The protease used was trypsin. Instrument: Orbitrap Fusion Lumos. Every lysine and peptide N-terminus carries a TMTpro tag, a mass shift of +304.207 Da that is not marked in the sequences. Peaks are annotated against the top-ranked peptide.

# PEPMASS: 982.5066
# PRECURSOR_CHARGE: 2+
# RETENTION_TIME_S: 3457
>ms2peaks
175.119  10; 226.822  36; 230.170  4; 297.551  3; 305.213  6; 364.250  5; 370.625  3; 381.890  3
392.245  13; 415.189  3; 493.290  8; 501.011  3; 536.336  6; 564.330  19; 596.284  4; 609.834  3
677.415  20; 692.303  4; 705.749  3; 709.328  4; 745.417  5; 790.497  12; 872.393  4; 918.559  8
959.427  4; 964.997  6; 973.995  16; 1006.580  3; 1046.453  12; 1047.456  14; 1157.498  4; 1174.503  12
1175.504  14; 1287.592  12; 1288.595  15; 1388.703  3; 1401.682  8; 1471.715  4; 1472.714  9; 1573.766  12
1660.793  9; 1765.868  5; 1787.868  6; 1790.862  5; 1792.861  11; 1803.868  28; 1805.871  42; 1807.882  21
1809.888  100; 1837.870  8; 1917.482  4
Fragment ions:
175.12	y1
305.21	tag ion
364.25	a1
392.25	b1
415.19	y3-NH3
493.29	b2
536.34	a3
564.33	b3
677.42	b4
692.30	y5-NH3
709.33	y5
790.50	b5
872.39	y6
918.56	b6
959.43	y7
974.00	precursor-NH3++
1046.45	y8
1047.46	y8 isotope
1174.50	y9
1175.50	y9 isotope
1287.59	y10
1288.60	y10 isotope
1471.72	y12
Assignment: STALLQSSYNYQER (confidence 99%)
Modifications: only the fixed ones
Theoretical neutral mass: 1962.9972 Da
Error: +0.8 ppm
Intensity explained: 39%
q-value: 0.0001
Precursor neutral mass: 1962.999 Da
Stretches of unproven order: N10-E13